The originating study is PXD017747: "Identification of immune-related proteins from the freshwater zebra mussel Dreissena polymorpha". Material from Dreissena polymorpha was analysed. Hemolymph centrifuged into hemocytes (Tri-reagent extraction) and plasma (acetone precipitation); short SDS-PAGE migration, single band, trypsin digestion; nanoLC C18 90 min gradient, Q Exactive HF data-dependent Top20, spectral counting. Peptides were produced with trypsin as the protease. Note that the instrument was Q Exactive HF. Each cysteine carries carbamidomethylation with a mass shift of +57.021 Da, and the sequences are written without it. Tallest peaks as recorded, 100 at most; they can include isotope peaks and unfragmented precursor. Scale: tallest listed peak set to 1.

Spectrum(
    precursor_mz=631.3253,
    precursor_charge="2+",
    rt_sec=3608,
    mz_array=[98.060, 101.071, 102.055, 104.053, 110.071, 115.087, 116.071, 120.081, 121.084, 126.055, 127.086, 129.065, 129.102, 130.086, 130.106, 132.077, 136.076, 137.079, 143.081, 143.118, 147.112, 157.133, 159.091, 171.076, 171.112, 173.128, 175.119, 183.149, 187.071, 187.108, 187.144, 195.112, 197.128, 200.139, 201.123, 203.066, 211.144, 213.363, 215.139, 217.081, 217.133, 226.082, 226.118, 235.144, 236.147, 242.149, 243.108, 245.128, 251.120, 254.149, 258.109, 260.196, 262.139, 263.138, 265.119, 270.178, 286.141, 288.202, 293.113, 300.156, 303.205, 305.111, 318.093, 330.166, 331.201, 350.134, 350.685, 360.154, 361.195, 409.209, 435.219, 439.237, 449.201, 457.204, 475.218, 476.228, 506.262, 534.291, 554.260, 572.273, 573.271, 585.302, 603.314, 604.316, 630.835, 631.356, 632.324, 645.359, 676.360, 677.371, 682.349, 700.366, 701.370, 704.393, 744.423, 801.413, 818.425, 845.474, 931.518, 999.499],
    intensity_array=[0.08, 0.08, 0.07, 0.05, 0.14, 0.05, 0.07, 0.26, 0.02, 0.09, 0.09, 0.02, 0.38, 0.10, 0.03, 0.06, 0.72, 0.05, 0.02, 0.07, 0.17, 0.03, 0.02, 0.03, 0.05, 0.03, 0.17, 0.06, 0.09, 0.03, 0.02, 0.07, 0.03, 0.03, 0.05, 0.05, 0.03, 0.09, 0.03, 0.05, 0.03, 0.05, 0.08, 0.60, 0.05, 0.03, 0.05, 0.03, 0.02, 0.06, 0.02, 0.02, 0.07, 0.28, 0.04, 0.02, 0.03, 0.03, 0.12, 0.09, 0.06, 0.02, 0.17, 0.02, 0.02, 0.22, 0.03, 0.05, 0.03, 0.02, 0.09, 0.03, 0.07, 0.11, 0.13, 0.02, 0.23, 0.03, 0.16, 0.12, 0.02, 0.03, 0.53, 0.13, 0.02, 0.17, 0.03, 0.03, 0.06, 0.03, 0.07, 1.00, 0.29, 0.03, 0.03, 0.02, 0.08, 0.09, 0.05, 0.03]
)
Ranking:
* VYEGIPPPFDK | 99%
Mods: none; Calculated monoisotopic mass: 1260.6390 Da; Bonds covered: 8 of 10; Taxon: Dreissena polymorpha
Assignments: y1 147.112; y2 262.139; y3 409.209; y4 506.262; y5 603.314; y6 700.366; y6²⁺ 350.685; y9 999.499; b2 263.138; b4 449.201; y1-H2O 129.102; y1-NH3 130.086; y5-H2O 585.302; y6-H2O 682.349; b2-H2O 245.128; a2 235.144; internal GI-CO 143.118; internal GI 171.112; internal IP-CO 183.149; internal EG 187.071; internal PP 195.112; internal IP 211.144; internal YE-CO 265.119; internal YE 293.113; internal EGI 300.156; internal YEG 350.134; internal PFD 360.154; internal PPFD 457.204; internal PPPFD 554.260; E immonium 102.055; F immonium 120.081; Y immonium 136.076; F immonium 13C 121.084; y1-H2O 13C 130.106; Y immonium 13C 137.079; a2 13C 236.147; y5 13C 604.316; y6 13C 701.370